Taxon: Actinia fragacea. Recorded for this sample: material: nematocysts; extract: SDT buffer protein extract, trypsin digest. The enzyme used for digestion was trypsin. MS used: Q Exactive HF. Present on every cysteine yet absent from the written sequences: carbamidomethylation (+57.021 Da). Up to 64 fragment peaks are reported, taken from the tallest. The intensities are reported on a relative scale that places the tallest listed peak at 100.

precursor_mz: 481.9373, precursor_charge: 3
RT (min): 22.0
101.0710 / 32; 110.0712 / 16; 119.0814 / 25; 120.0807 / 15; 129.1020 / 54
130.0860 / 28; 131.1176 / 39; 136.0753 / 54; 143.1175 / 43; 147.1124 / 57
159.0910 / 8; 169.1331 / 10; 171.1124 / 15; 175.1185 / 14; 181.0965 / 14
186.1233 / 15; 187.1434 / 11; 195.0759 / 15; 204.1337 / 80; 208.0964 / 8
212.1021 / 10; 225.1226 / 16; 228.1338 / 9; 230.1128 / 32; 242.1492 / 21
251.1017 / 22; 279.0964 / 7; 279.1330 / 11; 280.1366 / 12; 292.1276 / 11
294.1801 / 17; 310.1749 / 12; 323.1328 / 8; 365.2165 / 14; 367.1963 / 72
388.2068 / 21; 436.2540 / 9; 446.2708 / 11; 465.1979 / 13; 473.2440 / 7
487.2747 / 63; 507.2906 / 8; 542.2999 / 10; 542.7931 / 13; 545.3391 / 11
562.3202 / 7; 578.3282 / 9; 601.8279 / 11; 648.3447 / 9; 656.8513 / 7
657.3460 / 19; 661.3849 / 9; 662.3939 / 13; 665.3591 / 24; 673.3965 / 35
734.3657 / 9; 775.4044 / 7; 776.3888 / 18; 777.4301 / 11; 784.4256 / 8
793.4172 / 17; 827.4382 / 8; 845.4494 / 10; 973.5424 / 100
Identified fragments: 147.1124 y1 +K, 310.1749 y2 +Y, 662.3939 y5 +RPV, 777.4301 y6 +D, 973.5424 y8 +PV, 487.2747 y8++, 601.8279 y10++ +TQ, 242.1492 b2 +LQ, 129.1020 y1-H2O, 130.0860 y1-NH3, 542.2999 y9-H2O++, 542.7931 y9-NH3++, 656.8513 y11-H2O++, 657.3460 y11-NH3++, 225.1226 b2-NH3, 101.0710 imm. Q, 136.0753 imm. Y
Top hit: LQTQPVDRPVYK
Probability: 0.99
Close rivals: none found
Mods: none; Theoretical neutral mass: 1442.7882 Da; Precursor error: +1.3 ppm; Matched intensity: 39%; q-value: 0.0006; Observed mass: 1442.790 Da; Order taken from the database: L1-Q2, T3-Q4, P5-V6, R8-V10